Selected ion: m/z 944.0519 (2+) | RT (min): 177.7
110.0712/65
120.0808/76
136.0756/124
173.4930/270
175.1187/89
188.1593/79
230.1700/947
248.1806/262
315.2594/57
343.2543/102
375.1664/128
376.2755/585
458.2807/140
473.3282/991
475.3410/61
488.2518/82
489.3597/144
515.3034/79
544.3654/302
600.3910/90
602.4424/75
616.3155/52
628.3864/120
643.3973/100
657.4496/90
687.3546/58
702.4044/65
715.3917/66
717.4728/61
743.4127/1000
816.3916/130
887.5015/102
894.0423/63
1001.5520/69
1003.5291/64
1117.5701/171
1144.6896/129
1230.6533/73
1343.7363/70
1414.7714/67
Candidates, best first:
1. (+229.16)-K(+100.02)GLDPYNILAPK(+229.16) (strong)
Elemental formula: C82[13C]8H145N17[15N]2O24
Precursor mass error: -1.4 ppm
Backbone bonds with an ion: 10 of 11
Source protein: Cytochrome c oxidase subunit 5B, mitochondrial (COX5B, Q5S3G4)
Protein's organism: Sus scrofa
Precursor neutral mass: 1886.089 Da
Stretches of unproven order: P5-Y6
Matched peaks:
* 136.0756 = immonium Y
* 230.1700 = whole tag
* 375.1664 = internal PYN
* 376.2755 = y1
* 458.2807 = b1
* 473.3282 = y2
* 488.2518 = internal PYNI
* 515.3034 = b2
* 544.3654 = y3
* 600.3910 = a3
* 628.3864 = b3
* 657.4496 = y4
* 743.4127 = b4
* 1003.5291 = b6
* 1117.5701 = b7
* 1144.6896 = y8
* 1230.6533 = b8
* 1343.7363 = b9
* 1414.7714 = b10

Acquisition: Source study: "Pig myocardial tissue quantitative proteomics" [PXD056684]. Sampled organism(s): Sus scrofa domesticus. Conditions of this sample: strain: Large White; material: myocardial tissue. Proteins were cut into peptides with trypsin. Setup: Orbitrap Fusion, HCD.